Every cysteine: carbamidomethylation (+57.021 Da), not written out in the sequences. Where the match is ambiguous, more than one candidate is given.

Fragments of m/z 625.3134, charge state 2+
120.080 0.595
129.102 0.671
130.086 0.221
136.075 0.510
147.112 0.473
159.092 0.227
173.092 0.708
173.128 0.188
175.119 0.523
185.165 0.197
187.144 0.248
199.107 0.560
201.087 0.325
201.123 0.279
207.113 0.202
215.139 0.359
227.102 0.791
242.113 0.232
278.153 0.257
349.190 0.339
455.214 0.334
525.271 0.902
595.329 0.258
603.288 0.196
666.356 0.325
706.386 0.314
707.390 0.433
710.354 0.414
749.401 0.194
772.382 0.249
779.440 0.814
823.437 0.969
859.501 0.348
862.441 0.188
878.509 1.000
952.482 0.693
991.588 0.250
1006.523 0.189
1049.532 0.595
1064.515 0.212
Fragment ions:
m/z 147.112: y1+ +K
m/z 278.153: y2+ +M
m/z 349.190: y3+ +A
m/z 595.329: y5+ +FV
m/z 710.354: y6+ +D
m/z 823.437: y7+ +L
m/z 952.482: y8+ +E
m/z 1049.532: y9+ +P
m/z 525.271: y9++
m/z 201.087: b2+ +AE
m/z 129.102: y1-H2O+
m/z 130.086: y1-NH3+
m/z 173.092: a2+
m/z 199.107: int EP-CO
m/z 227.102: int EP
m/z 455.214: int PELD
m/z 120.080: imm. F
Proposed peptide: AEPELDFVAMK (prob. 0.99)
Chemical formula: C56H88N12O18S
Monoisotopic mass: 1248.6060 Da
Bond coverage: 8 of 10
Protein's organism: Zalophus californianus
Order taken from the database: A1-E2, F7-V8
Likely also present: SATIVLQSYLR [z=2] - y1+ 175.119, y5+ 666.356, y6+ 779.440, y7+ 878.509, y8+ 991.588

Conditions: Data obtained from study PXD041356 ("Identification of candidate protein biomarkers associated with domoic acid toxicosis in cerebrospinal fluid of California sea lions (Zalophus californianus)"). The biological source of the sample is Zalophus californianus. Proteomics of cerebrospinal fluid from stranded California sea lions to find candidate biomarkers of domoic acid toxicosis. Animals were grouped as acute toxicosis (n=8), chronic toxicosis (n=19) or no toxicosis (n=13), with 40 post-mortem CSF samples analysed label-free. Sample conditions: material: cerebrospinal fluid; setting: stranded animals in rehabilitation, collected post-mortem. Digest: trypsin. Note that the instrument was Orbitrap Fusion Lumos.